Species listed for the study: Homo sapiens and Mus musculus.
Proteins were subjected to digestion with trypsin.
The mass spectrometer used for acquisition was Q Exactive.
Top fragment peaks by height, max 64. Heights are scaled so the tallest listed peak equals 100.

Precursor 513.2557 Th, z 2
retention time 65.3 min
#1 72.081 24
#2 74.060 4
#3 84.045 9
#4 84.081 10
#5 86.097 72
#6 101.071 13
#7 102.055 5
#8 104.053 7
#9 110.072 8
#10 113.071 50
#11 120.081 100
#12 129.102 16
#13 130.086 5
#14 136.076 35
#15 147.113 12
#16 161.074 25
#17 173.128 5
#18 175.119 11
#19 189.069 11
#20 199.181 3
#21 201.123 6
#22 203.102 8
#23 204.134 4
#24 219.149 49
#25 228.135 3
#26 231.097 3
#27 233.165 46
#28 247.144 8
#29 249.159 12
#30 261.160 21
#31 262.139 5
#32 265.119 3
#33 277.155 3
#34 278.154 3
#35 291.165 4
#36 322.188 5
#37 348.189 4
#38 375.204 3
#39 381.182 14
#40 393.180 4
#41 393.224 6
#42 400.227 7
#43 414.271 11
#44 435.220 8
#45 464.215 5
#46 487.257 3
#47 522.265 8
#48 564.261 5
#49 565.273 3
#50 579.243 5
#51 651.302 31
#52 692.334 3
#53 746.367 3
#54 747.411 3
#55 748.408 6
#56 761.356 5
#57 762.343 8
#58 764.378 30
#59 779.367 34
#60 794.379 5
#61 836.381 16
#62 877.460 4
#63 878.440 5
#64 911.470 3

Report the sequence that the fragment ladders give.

Precursor: m/z 513.2557; charge: 2+; neutral mass: 1024.497 Da.

Take water plus a proton (19.018) as the start and read the y series from the C-terminus:
y1 175.119: +156.101 = R
y2 322.188: +147.069 = F
y3 393.224: +71.036 = A
y4 522.265: +129.041 = E
y5 651.302: +129.037 = E
y6 779.367: +128.065 = Q
y7 878.440: +99.073 = V
The last y ion falls 147.06 short of MH+, which corresponds to F

From a start of one proton (1.007), the b ions read from the N-terminal end:
b2 247.144: +246.137 = a gap consistent with F + V
b3 375.204: +128.060 = Q

The sequence assigned to this spectrum is FVQEEAFR, and its computed mass is 1024.498 Da.

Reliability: 99%
Interpreted peaks:
120.08 → imm(F)
219.15 → a2
779.37 → y6
651.30 → y5
72.08 → imm(V)
381.18 → y6-H2O++
101.07 → imm(Q)
175.12 → y1
84.05 → imm(E-H2O)
522.27 → y4
762.34 → y6-NH3
247.14 → b2
393.22 → y3
102.06 → imm(E)
878.44 → y7
761.36 → y6-H2O
322.19 → y2
375.20 → b3
Likely co-fragmented peptide: FLLSESGSGK (2+, m/z 512.77): y1 147.11, y2 204.13, b2 261.16, y3 291.17, y4 348.19, y5 435.22, y6 564.26, y8 764.38, y9 877.46